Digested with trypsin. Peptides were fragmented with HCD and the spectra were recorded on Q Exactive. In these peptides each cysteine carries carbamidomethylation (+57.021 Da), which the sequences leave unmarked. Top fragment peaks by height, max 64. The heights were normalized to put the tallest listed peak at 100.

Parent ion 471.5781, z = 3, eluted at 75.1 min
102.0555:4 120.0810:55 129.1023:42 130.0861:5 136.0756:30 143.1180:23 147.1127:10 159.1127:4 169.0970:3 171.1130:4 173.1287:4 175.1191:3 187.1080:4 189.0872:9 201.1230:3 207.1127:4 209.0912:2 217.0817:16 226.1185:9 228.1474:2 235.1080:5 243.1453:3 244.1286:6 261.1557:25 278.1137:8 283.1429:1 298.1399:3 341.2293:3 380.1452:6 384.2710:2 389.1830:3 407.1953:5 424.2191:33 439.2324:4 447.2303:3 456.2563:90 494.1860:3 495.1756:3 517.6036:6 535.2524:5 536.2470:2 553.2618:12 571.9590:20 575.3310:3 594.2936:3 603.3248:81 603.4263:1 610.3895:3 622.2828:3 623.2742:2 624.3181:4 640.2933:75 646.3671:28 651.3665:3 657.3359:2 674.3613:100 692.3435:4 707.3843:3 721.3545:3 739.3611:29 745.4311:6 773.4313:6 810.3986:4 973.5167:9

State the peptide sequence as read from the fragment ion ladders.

A precursor at m/z 471.5781 with charge 3+ means a neutral mass of 1411.712 Da.

y series, read from the C-terminus, beginning at water plus a proton (19.018):
y1 147.1127: +128.0949 = K
y2 261.1557: +114.0430 = N
y3 424.2191: +163.0634 = Y
y4 553.2618: +129.0427 = E
y5 640.2933: +87.0315 = S
y6 739.3611: +99.0678 = V
y7 810.3986: +71.0375 = A
Delta mass, final y ion to intact peptide (MH+): 602.32 = a gap, left open

b series (read from the N-terminus; start 1.007, a proton):
b2 228.1474: +227.1401 = maybe A + R, or L/I + N, or Q + V; order not shown
b3 341.2293: +113.0819 = L/I
b4 456.2563: +115.0270 = D
b5 603.3248: +147.0685 = F
b6 674.3613: +71.0365 = A
b7 773.4313: +99.0700 = V

These steps get as far as [227.1401 Da]LDFAVSEYNK, leaving the gaps open. L = Leu or Ile.

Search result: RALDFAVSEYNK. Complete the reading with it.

227.1401 Da is RA, whose residues add up to 227.138.
Peptide mass: 1411.710 Da (calculated).

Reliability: near certain, 99%
Ion assignments: 674.3613 [b6+] | 456.2563 [b4+] | 603.3248 [b5+] | 640.2933 [y5+] | 120.0810 [F immonium] | 129.1023 [y1-H2O+] | 424.2191 [y3+] | 136.0756 [Y immonium] | 739.3611 [y6+] | 646.3671 [a6+] | 261.1557 [y2+] | 143.1180 [int(AV-CO)] | 217.0817 [int(SE)] | 553.2618 [y4+] | 147.1127 [y1+] | 189.0872 [int(SE-CO)] | 278.1137 [int(YN)] | 745.4311 [a7+] | 773.4313 [b7+] | 244.1286 [y2-NH3+] | 380.1452 [int(SEY)] | 407.1953 [y3-NH3+] | 535.2524 [y4-H2O+] | 130.0861 [y1-NH3+] | 171.1130 [int(AV)] | 810.3986 [y7+] | 187.1080 [int(VS)] | 102.0555 [E immonium] | 159.1127 [int(VS-CO)] | 439.2324 [b4-NH3+] | 243.1453 [y2-H2O+] | 341.2293 [b3+] | 575.3310 [a5+] | 169.0970 [int(VS-H2O)] | 494.1860 [int(SEYN)] | 721.3545 [y6-H2O+] | 622.2828 [y5-H2O+] | 657.3359 [b6-NH3+] | 228.1474 [b2+]